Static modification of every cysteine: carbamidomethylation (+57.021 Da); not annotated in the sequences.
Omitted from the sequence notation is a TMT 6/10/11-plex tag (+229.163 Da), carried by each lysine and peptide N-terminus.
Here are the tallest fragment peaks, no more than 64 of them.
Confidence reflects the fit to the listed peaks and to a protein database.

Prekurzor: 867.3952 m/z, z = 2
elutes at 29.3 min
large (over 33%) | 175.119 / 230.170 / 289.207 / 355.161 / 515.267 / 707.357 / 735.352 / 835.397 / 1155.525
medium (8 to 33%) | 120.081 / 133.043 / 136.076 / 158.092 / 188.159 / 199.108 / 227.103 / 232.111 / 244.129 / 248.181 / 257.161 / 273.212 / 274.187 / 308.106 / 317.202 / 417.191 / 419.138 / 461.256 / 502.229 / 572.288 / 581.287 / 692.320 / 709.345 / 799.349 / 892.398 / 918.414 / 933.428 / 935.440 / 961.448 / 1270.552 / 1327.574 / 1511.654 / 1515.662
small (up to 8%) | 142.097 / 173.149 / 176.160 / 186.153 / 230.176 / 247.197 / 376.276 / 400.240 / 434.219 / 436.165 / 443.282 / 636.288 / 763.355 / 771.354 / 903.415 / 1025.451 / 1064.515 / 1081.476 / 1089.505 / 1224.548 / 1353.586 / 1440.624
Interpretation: SM(+15.99)DGYPEQFCVR [0.99]
Molecular formula: C71[13C]4H113N18[15N]O24S2
Monoisotopic mass: 1732.7752 Da
Precursor mass error: +0.4 ppm
Intensity explained: 69%
Bonds covered: 10 of 11
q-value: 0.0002
Order taken from the database: P6-E7
Peak identities:
120.081 → Imm-F
133.043 → Imm-C(cam)
136.076 → Imm-Y
158.092 → y(1)-NH3
175.119 → y(1)
230.170 → cleaved tag
257.161 → y(2)-NH3
274.187 → y(2)
289.207 → a(1)
317.202 → b(1)
355.161 → internal PEQ
400.240 → b(2)-CH4SO
417.191 → y(3)-NH3
434.219 → y(3)
436.165 → internal QFC
502.229 → internal PEQF
515.267 → b(3)-CH4SO
572.288 → b(4)-CH4SO
581.287 → y(4)
636.288 → b(4)
692.320 → y(5)-NH3
709.345 → y(5)
735.352 → b(5)-CH4SO
771.354 → a(5)
799.349 → b(5)
835.397 → precursor-CH4SO^2+
918.414 → y(7)-NH3
935.440 → y(7)
961.448 → b(7)-CH4SO
1025.451 → b(7)
1081.476 → y(8)-NH3
1089.505 → b(8)-CH4SO
1155.525 → y(9)
1270.552 → y(10)
1353.586 → y(11)-CH4SO

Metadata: This one is from Rattus norvegicus. Sample conditions: material: whole brain. Peptides were produced with trypsin as the protease. The instrument was Orbitrap Fusion, and the fragmentation method was HCD.